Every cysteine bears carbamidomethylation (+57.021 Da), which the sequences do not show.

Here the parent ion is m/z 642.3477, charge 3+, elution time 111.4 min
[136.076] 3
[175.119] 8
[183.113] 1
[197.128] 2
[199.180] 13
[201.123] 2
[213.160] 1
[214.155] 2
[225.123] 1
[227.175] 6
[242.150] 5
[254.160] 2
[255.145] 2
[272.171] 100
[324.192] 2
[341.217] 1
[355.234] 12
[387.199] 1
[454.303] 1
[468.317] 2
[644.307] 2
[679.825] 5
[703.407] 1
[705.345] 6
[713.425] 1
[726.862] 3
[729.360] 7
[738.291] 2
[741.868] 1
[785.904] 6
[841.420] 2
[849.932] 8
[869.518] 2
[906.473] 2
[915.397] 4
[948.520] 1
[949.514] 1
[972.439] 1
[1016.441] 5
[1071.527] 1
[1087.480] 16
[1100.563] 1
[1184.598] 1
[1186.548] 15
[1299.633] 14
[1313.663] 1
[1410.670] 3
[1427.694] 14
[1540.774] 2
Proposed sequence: ILQLVATGAVRDWDDPR (very high, 99%)
Calculated mass: 1924.0167 Da | Species: Homo sapiens | Measured neutral mass: 1924.021 Da
Fragment ions: y1 at 175.12; y2 at 272.17; y3 at 387.20; y11²⁺ at 644.31; y12²⁺ at 679.83; y13²⁺ at 729.36; y14²⁺ at 785.90; y15²⁺ at 849.93; y16²⁺ at 906.47; b2 at 227.18; b3 at 355.23; b4 at 468.32; y2-H2O at 254.16; y2-NH3 at 255.15; y15-NH3²⁺ at 841.42; b13-H2O²⁺ at 703.41; a2 at 199.18; int(LV) at 213.16; int(LQ-CO) at 214.16; int(LQ) at 242.15; int(QLV) at 341.22; int(LQLV) at 454.30

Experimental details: The sample was obtained from Homo sapiens. Recorded for this sample: strain: HEK293T; material: cells. Protease used: trypsin. Fragmentation = HCD.